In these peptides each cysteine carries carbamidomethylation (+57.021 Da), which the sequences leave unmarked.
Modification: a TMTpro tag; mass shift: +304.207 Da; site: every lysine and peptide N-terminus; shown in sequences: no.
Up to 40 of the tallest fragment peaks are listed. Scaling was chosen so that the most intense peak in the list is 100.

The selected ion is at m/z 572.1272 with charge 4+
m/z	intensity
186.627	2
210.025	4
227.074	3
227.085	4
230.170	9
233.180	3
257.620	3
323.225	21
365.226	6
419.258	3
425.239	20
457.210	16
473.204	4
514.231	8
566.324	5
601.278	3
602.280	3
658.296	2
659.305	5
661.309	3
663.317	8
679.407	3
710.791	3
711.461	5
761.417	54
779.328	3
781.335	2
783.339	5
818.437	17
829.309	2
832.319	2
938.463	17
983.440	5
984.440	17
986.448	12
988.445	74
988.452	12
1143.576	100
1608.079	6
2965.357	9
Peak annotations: 419.26 = b1 | 566.32 = b2 | 679.41 = b3
Potential peptides:
- NFIPPKKPK [0.90]
Precursor mass error: +0.9 ppm
Bonds covered: 3 of 8
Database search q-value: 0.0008
Order not fixed by the main ion series: P4-K9

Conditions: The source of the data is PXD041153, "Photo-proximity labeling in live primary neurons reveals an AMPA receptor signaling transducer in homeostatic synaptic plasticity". The sample under study is from Rattus norvegicus. The sample: material: primary neurons. Cleaved with trypsin. The instrument in this experiment was Orbitrap Exploris 480. Fragments with a clear isotope pattern were recalculated as singly charged ions.